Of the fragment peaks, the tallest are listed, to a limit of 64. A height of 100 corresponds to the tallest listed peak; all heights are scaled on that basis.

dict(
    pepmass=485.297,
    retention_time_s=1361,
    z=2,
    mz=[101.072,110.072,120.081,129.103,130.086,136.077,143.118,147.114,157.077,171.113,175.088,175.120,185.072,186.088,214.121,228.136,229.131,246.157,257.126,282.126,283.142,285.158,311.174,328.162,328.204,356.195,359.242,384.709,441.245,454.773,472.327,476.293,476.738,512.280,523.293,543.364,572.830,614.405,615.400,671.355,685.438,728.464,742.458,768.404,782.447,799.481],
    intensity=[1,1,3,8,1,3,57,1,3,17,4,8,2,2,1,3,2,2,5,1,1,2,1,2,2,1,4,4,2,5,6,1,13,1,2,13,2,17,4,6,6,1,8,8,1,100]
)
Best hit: AVGGAAALLAR
Estimated probability: 70%
Other contenders: AVGGAAALIAR (prob. 30%)
The I/L forms fit the peaks equally well.
Neutral mass: 968.579 Da
Fragment assignments (top candidate):
143.12	a2
171.11	b2
175.12	y1
186.09	int. GGA
214.12	int. VGG
228.14	b3
229.13	y2-NH3
246.16	y2
257.13	int. GGAA
285.16	b4
356.20	b5
359.24	y3
472.33	y4
476.29	precursor-H2O^2
543.36	y5
614.41	y6
685.44	y7
742.46	y8
799.48	y9

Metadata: The analysed material came from Desulfofundulus sp. TPOSR. Recorded for this sample: strain: TPOSR (DSM 110707); genome: GCF_011393055.1; material: cells; treatment: lactate (20 mM) as electron donor; time: mid-exponential phase. Protein cleavage by trypsin. The peptide ions were fragmented by HCD; the mass spectrometer was Orbitrap Exploris 480.